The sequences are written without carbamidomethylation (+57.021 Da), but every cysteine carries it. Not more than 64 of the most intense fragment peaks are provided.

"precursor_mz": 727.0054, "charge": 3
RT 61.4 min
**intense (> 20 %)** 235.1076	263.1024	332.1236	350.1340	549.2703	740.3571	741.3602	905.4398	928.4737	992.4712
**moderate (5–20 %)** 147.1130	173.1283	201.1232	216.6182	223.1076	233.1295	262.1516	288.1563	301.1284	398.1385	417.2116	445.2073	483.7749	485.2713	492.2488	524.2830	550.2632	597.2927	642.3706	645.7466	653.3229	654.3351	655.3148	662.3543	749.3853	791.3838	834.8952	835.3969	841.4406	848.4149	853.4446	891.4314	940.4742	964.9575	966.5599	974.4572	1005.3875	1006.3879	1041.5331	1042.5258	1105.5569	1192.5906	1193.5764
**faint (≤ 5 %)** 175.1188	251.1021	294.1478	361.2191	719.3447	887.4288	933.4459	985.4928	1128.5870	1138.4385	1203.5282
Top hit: SYM(+15.99)ISADMAHAVHPNYLDK (highly likely, 90%)
Molecular formula: C95H143N25O30S2
Explained intensity: 12%
Protein: Aspartyl aminopeptidase (DNPEP, Q2HJH1)
Organism: Bos taurus
Neutral mass: 2177.994 Da
Fragment annotation:
- 147.11: y1 +K
- 749.39: y6
- 985.49: y8 +VH
- 791.38: y14++
- 834.90: y15++ +S
- 891.43: y16++ +I
- 964.96: y17++ +M(+15.99)
- 251.10: b2 +SY
- 398.14: b3 +M(+15.99)
- 223.11: a2
- 835.40: y15++ M+1
Further peaks fit a co-eluting peptide: DFSISGGELGPTM(+15.99)K, charge 2, m/z 727.85; its peaks: b2 263.10, y2 294.15, b3 350.13, y4 492.25, y5 549.27, y6 662.35, y8 848.41, y9 905.44, y10 992.47, y11 1105.56, y12 1192.59

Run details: The sample is from Bos taurus. The sample: material: testes parenchyma. Enzyme: trypsin. Acquisition: HCD on Q Exactive.